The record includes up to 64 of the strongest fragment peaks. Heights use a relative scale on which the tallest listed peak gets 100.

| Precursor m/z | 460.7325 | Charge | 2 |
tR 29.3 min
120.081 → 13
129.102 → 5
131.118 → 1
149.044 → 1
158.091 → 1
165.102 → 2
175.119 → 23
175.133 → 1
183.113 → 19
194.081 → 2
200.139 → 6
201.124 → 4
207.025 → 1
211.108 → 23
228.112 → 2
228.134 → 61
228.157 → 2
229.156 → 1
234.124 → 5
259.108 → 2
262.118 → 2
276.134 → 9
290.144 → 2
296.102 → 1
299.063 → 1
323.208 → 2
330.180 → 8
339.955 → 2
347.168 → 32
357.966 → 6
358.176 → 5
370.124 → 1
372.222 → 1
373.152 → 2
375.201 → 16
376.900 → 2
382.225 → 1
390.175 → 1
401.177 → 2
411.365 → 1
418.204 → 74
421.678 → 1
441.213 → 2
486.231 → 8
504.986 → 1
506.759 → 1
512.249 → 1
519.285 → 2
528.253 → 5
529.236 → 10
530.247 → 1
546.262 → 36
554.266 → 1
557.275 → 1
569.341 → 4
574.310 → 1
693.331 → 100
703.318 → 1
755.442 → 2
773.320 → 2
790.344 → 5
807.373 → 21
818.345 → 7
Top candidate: LNFQAGDR 99%
Chemical formula: C39H61N13O13 | Calculated mass: 919.4512 Da | Backbone bonds with an ion: 7 of 7 | Source protein: SH3 domain-containing YSC84-like protein 1 (SH3YL1, Q96HL8) | Protein positions: 302-309 | Precursor neutral mass: 919.450 Da | Residues whose order the peaks leave open: none
Peak labels:
120.081 → 13 <immonium F>
129.102 → 5 <unknown>
131.118 → 1 <unknown>
149.044 → 1 <unknown>
158.091 → 1 <y1-NH3>
165.102 → 2 <unknown>
175.119 → 23 <y1>
175.133 → 1 <unknown>
183.113 → 19 <unknown>
194.081 → 2 <unknown>
200.139 → 6 <a2>
201.124 → 4 <unknown>
207.025 → 1 <unknown>
211.108 → 23 <b2-NH3>
228.112 → 2 <unknown>
228.134 → 61 <b2>
228.157 → 2 <unknown>
229.156 → 1 <unknown>
234.124 → 5 <internal NF-CO>
259.108 → 2 <unknown>
262.118 → 2 <internal NF>
276.134 → 9 <internal FQ>
290.144 → 2 <y2>
296.102 → 1 <unknown>
299.063 → 1 <unknown>
323.208 → 2 <unknown>
330.180 → 8 <unknown>
339.955 → 2 <unknown>
347.168 → 32 <y3>
357.966 → 6 <unknown>
358.176 → 5 <b3-NH3>
370.124 → 1 <unknown>
372.222 → 1 <unknown>
373.152 → 2 <unknown>
375.201 → 16 <b3>
376.900 → 2 <unknown>
382.225 → 1 <unknown>
390.175 → 1 <internal NFQ>
401.177 → 2 <y4-NH3>
411.365 → 1 <unknown>
418.204 → 74 <y4>
421.678 → 1 <unknown>
441.213 → 2 <unknown>
486.231 → 8 <b4-NH3>
504.986 → 1 <unknown>
506.759 → 1 <unknown>
512.249 → 1 <unknown>
519.285 → 2 <unknown>
528.253 → 5 <y5-H2O>
529.236 → 10 <y5-NH3>
530.247 → 1 <unknown>
546.262 → 36 <y5>
554.266 → 1 <unknown>
557.275 → 1 <b5-NH3>
569.341 → 4 <unknown>
574.310 → 1 <unknown>
693.331 → 100 <y6>
703.318 → 1 <unknown>
755.442 → 2 <unknown>
773.320 → 2 <unknown>
790.344 → 5 <y7-NH3>
807.373 → 21 <y7>
818.345 → 7 <unknown>

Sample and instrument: The sample originates from Homo sapiens. Spectra were acquired by HCD fragmentation.